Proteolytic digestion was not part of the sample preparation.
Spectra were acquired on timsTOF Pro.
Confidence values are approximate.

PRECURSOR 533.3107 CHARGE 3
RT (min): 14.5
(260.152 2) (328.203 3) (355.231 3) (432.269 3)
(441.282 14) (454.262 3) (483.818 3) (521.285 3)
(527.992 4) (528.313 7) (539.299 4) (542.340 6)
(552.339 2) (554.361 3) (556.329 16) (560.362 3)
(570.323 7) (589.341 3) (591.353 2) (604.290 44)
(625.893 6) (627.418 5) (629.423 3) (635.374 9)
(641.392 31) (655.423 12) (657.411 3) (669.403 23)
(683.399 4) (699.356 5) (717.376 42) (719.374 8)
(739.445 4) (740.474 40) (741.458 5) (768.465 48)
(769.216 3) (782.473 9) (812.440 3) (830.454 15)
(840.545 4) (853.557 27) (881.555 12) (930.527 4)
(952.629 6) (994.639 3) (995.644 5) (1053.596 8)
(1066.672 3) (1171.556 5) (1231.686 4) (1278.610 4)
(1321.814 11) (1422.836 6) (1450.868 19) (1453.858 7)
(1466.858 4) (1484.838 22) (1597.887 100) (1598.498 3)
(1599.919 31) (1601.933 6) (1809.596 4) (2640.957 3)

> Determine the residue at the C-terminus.
That is glutamate (E).

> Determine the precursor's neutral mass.
1596.910 Da [(m/z − 1.00728) × 3].

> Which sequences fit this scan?
(+42.01)-ASKRALVILAKGAEE
Chance of being right: 0.99
Next best: none

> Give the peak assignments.
  432.269 b8-H2O++
  441.282 b8++
  539.299 b5-NH3
  556.329 b5
  604.290 y6
  625.893 b12++
  635.374 y12++
  669.403 b6
  699.356 y7-H2O
  717.376 y7
  740.474 a7
  768.465 b7
  812.440 y8-H2O
  830.454 y8
  853.557 a8
  881.555 b8
  994.639 b9
  1321.814 b13
  1450.868 b14
  1466.858 y14-H2O

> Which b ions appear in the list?
b5, b6, b7, b8, b9, b12, b13 and b14.